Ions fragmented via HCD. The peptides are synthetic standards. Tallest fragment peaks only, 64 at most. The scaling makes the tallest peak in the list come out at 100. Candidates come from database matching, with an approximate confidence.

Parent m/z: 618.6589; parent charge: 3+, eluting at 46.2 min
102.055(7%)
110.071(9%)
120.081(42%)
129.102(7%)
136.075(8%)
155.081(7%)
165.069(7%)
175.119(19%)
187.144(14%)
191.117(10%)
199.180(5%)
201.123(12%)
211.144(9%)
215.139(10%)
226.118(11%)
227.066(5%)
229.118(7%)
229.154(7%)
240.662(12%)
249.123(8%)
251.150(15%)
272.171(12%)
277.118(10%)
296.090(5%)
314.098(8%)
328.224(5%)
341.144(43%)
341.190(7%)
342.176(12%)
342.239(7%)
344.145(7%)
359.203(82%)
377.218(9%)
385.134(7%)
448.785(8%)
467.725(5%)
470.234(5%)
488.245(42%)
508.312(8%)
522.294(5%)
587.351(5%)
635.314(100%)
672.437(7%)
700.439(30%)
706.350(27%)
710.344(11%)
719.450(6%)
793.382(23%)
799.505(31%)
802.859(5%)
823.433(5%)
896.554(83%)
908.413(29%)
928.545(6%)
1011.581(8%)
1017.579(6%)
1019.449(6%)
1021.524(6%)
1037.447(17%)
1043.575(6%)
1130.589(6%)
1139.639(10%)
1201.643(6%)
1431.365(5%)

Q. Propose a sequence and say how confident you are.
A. {"LPLSPPLVEDSAFEPSR": "99%"}

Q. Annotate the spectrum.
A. 175.119: y1 +R; 359.203: y3 +PS; 488.245: y4 +E; 635.314: y5 +F; 706.350: y6 +A; 793.382: y7 +S; 908.413: y8 +D; 1037.447: y9 +E; 211.144: b2 +LP; 508.312: b5 +LSP; 341.190: y3-H2O; 342.176: y3-NH3; 470.234: y4-H2O; 1019.449: y9-H2O; 587.351: b6-H2O; 700.439: b7-H2O; 799.505: b8-H2O; 928.545: b9-H2O; 1043.575: b10-H2O; 1201.643: b12-H2O; 201.123: internal LS; 229.118: internal VE; 249.123: internal FE-CO; 277.118: internal FE; 344.145: internal VED; 102.055: imm E; 120.081: imm F